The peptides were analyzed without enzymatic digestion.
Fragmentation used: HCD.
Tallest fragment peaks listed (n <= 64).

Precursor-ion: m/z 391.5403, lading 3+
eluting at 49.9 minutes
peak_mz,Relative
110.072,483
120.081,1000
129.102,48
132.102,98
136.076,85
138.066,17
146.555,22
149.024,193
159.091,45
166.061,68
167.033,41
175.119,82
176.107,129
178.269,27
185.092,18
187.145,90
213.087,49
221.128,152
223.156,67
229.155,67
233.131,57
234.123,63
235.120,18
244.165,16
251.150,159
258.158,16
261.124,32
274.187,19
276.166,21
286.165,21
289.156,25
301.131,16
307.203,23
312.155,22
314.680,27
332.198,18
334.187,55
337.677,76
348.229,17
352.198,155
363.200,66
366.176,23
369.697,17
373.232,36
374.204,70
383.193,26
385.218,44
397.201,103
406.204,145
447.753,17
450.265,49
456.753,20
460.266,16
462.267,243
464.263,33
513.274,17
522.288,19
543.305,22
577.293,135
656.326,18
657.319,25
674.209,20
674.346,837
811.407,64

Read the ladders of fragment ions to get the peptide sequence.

Precursor (3+) at m/z 391.5403: neutral mass 1171.599 Da.

We read the y series from the C-terminus, starting from water plus a proton (19.018):
y1 175.119: +156.101 = R
y2 276.166: +101.047 = T
y3 363.200: +87.034 = S
y4 462.267: +99.067 = V
y5 577.293: +115.026 = D
y6 674.346: +97.053 = P
y7 811.407: +137.061 = H
Whole peptide (MH+) minus the last y ion: 361.20 = an unassigned stretch

Result: (361.20 Da)HPDVSTR, incomplete where a mass is shown.

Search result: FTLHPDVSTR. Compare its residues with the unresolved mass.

FTL accounts for the 361.20 gap (calc. 361.200).
Its calculated mass is 1171.599 Da, and the precursor gives 1171.599.

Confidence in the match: near certain
Matched peaks: {"120.081": "F immonium", "674.346": "y6", "110.072": "H immonium", "462.267": "y4", "251.150": "LH internal", "352.198": "TLH internal", "221.128": "a2", "406.204": "y7 2+", "577.293": "y5", "397.201": "y7-H2O 2+", "175.119": "y1", "337.677": "y6 2+", "223.156": "LH-CO internal", "363.200": "y3", "811.407": "y7", "334.187": "TLH-H2O internal", "213.087": "PD internal", "657.319": "y6-NH3", "312.155": "PDV internal", "276.166": "y2", "185.092": "PD-CO internal", "235.120": "HP internal", "513.274": "y9 2+", "258.158": "y2-H2O"}